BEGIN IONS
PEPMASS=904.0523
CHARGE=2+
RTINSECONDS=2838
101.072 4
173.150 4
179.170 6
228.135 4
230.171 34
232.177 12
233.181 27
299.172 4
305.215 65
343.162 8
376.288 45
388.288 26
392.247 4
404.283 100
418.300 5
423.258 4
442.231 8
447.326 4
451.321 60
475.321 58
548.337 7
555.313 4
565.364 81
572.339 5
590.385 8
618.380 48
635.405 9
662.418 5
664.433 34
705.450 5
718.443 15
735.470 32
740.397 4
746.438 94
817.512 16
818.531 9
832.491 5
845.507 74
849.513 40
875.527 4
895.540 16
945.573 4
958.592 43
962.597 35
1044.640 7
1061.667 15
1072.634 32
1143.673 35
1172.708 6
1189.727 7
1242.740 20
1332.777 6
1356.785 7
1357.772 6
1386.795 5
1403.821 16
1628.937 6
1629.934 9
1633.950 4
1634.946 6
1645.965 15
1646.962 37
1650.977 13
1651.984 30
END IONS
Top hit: (+304.21)-VAE(+14.02)QVLNAVNK(+304.21) (90%)
Modified residues: a TMTpro tag on the N-terminus, methylation on E3 and a TMTpro tag on K11 | Calculated mass: 1806.0860 Da | Precursor error: +2.2 ppm | Bond coverage: 10 of 10 | Protein: Retinoid-inducible serine carboxypeptidase (SCPEP1, Q9HB40) | Protein positions: 233-243 | Organism: Homo sapiens | Measured neutral mass: 1806.090 Da | Order not fixed by the main ion series: none
Ions assigned: 451.321 is y1, 565.364 is y2, 664.433 is y3, 735.470 is y4, 849.513 is y5, 962.597 is y6, 1061.667 is y7, 1189.727 is y8, 1332.777 is y9, 1403.821 is y10, 404.283 is b1, 475.321 is b2, 618.380 is b3, 746.438 is b4, 845.507 is b5, 958.592 is b6, 1072.634 is b7, 1143.673 is b8, 1242.740 is b9, 1356.785 is b10, 548.337 is y2-NH3, 718.443 is y4-NH3, 832.491 is y5-NH3, 945.573 is y6-NH3, 1044.640 is y7-NH3, 1172.708 is y8-NH3, 1386.795 is y10-NH3, 376.288 is a1, 447.326 is a2, 590.385 is a3, 817.512 is a5, 895.540 is precursor-NH3^2, 228.135 is int QV, 299.172 is int LNA, 343.162 is int AE(+14.02)Q, 442.231 is int AE(+14.02)QV, 101.072 is imm(Q), 305.215 is cleaved tag

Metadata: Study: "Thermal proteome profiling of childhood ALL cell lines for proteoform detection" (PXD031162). This sample is of Homo sapiens origin. Recorded for this sample: material: cells; health: childhood B cell precursor acute lymphoblastic leukemia; extract: soluble protein after heat treatment; fraction: 56. Proteolysis: trypsin. Fragmentation by HCD; spectra measured on Q Exactive HF.